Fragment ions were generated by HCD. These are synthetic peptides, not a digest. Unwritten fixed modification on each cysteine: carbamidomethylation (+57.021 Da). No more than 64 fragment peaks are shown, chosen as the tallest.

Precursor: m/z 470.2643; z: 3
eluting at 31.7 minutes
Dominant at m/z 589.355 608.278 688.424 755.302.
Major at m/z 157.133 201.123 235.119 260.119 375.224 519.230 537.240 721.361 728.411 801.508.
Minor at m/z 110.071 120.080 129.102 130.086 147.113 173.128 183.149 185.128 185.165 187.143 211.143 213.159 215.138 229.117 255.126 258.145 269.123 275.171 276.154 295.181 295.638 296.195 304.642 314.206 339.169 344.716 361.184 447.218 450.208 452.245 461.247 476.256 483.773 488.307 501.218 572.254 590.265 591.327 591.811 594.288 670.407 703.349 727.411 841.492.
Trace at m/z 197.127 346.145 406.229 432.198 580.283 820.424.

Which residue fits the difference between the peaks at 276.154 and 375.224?
Here the gap is 99.070, a match for valine (V) with its residue mass of 99.068.

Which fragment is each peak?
{"147.113": "y1", "276.154": "y2", "375.224": "y3", "488.307": "y4", "589.355": "y5", "295.181": "y5++", "688.424": "y6", "344.716": "y6++", "801.508": "y7", "235.119": "b2", "450.208": "b4", "537.240": "b5", "269.123": "b5++", "608.278": "b6", "304.642": "b6++", "721.361": "b7", "361.184": "b7++", "820.424": "b8", "461.247": "b9++", "129.102": "y1-H2O", "130.086": "y1-NH3", "258.145": "y2-H2O", "670.407": "y6-H2O", "432.198": "b4-H2O", "519.230": "b5-H2O", "260.119": "b5-H2O++", "590.265": "b6-H2O", "295.638": "b6-H2O++", "703.349": "b7-H2O", "580.283": "a6", "157.133": "internal-AL-CO", "173.128": "internal-VT-CO", "185.128": "internal-AL", "185.165": "internal-LV-CO", "187.143": "internal-TI-CO", "197.127": "internal-TI-H2O", "201.123": "internal-VT", "213.159": "internal-LV", "215.138": "internal-TI", "229.117": "internal-VE", "296.195": "internal-LVT-H2O", "314.206": "internal-LVT", "110.071": "immonium H"}

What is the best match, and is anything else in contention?
HPSQSALVTIVEK
Estimated confidence: confident

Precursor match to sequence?
Theoretical m/z 470.2647; mass error -0.8 ppm.

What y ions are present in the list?
y1, y2, y3, y4, y5, y6 and y7.

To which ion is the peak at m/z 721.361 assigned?
The ion observed at m/z 721.361 is b7. It represents the first 7 residues (HPSQSAL), charge 1+.